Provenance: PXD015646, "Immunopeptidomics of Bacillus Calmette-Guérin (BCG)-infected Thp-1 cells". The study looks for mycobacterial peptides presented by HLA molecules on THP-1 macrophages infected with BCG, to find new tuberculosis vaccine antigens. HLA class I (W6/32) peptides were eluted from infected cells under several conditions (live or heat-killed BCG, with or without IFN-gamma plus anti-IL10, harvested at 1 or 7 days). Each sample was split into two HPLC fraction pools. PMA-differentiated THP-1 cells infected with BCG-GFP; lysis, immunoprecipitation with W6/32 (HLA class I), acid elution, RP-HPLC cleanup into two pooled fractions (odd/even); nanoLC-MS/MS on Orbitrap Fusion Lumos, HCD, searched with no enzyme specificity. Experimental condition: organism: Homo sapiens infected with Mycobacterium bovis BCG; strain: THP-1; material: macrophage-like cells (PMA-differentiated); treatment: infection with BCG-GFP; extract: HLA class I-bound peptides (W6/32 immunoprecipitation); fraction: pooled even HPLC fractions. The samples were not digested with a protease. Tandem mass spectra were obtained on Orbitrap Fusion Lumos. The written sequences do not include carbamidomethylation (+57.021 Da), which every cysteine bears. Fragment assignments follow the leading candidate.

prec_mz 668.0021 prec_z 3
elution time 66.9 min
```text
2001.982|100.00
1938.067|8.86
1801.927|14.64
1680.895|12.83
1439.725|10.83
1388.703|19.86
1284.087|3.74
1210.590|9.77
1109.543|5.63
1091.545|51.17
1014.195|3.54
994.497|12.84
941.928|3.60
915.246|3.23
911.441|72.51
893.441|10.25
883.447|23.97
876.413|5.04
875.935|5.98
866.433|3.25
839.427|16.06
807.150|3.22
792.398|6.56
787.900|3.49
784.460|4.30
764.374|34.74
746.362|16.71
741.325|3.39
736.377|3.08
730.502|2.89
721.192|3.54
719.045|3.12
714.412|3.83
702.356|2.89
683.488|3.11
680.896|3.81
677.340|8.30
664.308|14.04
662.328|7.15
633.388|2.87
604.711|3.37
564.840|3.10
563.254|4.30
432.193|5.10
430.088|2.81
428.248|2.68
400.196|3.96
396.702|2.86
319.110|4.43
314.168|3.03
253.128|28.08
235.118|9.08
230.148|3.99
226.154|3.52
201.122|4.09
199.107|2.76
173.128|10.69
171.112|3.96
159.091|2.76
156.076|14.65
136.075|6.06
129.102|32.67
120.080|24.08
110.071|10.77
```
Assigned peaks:
156.076: y1+
253.128: y2+
400.196: y3+
563.254: y4+
664.308: y5+
792.398: y6+
396.702: y6++
893.441: y7+
994.497: y8+
1091.545: y9+
677.340: b5+
764.374: b6+
911.441: b7+
1109.543: b9+
1210.590: b10+
1439.725: b12+
235.118: y2-H2O+
876.413: y7-NH3+
746.362: b6-H2O+
866.433: b14-H2O++
736.377: a6+
883.447: a7+
662.328: precursor-NH3+++
2001.982: precursor+
171.112: int PT-CO
173.128: int LS-CO
199.107: int PT
201.122: int LS
230.148: int TK
428.248: int PTTK
110.071: Imm-H
120.080: Imm-F
136.075: Imm-Y
Proposed sequence: ERMFLSFPTTKTYFPH, 0.99
Chemical formula: C95H136N22O24S
Calculated mass: 2000.9819 Da
Intensity explained: 73%
Bonds covered: 11 of 15
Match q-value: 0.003
Precursor neutral mass: 2000.984 Da
Stretches of unproven order: E1-L5